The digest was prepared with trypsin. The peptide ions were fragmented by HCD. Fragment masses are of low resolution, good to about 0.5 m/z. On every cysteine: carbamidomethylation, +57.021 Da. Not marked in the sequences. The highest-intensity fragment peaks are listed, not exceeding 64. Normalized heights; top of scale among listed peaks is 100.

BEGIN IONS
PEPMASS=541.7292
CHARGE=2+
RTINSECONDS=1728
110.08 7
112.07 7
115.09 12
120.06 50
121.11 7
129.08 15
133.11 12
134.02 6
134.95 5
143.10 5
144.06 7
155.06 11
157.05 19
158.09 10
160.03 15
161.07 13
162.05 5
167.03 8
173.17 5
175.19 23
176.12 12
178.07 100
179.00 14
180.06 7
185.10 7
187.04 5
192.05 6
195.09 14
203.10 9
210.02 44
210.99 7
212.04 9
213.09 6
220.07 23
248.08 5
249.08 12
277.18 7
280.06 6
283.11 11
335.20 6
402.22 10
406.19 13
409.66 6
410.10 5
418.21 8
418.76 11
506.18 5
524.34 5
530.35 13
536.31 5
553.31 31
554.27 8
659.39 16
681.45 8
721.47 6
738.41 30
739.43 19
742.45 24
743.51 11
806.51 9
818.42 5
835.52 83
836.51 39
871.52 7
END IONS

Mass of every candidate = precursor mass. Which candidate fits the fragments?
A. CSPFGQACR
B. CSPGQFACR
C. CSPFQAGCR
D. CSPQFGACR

B - CSPGQFACR. Count the b and y ions that match: 7 for A, 12 for B, 6 for C and 7 for D.

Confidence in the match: firm
Fragment annotation: 175.19 -> y1 +R | 335.20 -> y2 +C | 406.19 -> y3 +A | 553.31 -> y4 +F | 277.18 -> y4(2+) | 681.45 -> y5 +Q | 738.41 -> y6 +G | 835.52 -> y7 +P | 248.08 -> b2 +CS | 402.22 -> b4 +PG | 530.35 -> b5 +Q | 536.31 -> y4-17 | 721.47 -> y6-17 | 818.42 -> y7-17 | 659.39 -> b6-18 | 133.11 -> a1 | 220.07 -> a2 | 120.06 -> F immonium | 554.27 -> y4 M+1 | 739.43 -> y6 M+1 | 836.51 -> y7 M+1